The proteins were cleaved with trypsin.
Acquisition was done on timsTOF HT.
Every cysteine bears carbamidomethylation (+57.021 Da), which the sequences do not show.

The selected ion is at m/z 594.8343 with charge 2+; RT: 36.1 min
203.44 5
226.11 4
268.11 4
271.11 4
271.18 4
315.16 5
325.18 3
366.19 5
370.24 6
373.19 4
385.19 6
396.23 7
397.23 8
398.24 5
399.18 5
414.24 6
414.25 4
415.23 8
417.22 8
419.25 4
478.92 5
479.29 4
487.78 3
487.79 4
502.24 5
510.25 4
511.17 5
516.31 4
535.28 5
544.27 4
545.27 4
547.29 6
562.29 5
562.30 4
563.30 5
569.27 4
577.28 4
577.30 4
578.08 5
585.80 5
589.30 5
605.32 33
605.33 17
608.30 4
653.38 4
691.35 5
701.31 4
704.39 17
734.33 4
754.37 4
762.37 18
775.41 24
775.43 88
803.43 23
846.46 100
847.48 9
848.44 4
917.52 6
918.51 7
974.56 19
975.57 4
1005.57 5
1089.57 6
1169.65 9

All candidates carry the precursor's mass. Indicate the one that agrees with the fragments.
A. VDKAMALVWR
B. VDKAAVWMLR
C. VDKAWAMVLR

Best fit: B
b and y ions with a match: 6 for A, 8 for B and 5 for C.

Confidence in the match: very strong, 99%
Annotated peaks: y2-NH3 (271.18); internal DKA (315.16); b3-H2O (325.18); b4-H2O (396.23); y3 (419.25); y8++ (487.78); y4 (605.33); y5 (704.39); y6 (775.43); y7 (846.46); y8 (974.56); y9 (1089.57)